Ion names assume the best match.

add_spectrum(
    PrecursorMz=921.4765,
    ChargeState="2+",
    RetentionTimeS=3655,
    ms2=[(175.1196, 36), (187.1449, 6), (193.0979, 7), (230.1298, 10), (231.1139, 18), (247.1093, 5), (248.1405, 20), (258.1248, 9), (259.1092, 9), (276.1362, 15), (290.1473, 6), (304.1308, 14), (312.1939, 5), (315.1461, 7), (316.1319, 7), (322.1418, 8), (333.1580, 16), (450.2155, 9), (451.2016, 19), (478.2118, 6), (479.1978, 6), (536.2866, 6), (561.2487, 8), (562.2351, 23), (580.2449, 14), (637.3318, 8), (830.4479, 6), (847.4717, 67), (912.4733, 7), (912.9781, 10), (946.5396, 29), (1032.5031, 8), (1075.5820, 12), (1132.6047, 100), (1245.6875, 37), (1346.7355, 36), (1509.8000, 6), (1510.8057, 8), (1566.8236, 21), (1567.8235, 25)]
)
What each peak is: 175.1196 is y1 | 290.1473 is y2 | 536.2866 is y4 | 637.3318 is y5 | 847.4717 is y7 | 946.5396 is y8 | 1075.5820 is y9 | 1132.6047 is y10 | 1245.6875 is y11 | 1346.7355 is y12 | 1509.8000 is y13 | 1566.8236 is y14 | 276.1362 is b2 | 333.1580 is b3 | 830.4479 is y7-NH3 | 258.1248 is b2-H2O | 259.1092 is b2-NH3 | 315.1461 is b3-H2O | 316.1319 is b3-NH3 | 478.2118 is b4-H2O | 479.1978 is b4-NH3 | 580.2449 is b5-NH3 | 248.1405 is a2 | 912.4733 is parent-H2O++ | 304.1308 is internal GYT-H2O | 312.1939 is internal PIT | 322.1418 is internal GYT | 912.9781 is parent-H2O++ 13C | 1510.8057 is y13 13C | 1567.8235 is y14 13C
Call: QFGYTIGEVPITFVDR
ID confidence: 99%
Runners-up: nothing close
Modifications: none; Elemental formula: C86H128N20O25; Calculated monoisotopic mass: 1840.9359 Da; Precursor error: +1.4 ppm; Share of listed intensity explained: 83%; Order not fixed by the main ion series: Q1-F2, P10-I11, F13-V14

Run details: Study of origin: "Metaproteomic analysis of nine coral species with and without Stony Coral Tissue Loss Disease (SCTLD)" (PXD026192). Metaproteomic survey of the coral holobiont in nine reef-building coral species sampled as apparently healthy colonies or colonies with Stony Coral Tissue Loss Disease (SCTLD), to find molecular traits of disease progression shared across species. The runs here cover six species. Recorded for this sample: organism: Pseudodiploria strigosa; material: coral nubbin (tissue with skeleton). The enzyme used for digestion was trypsin. The data come from Orbitrap Fusion Lumos.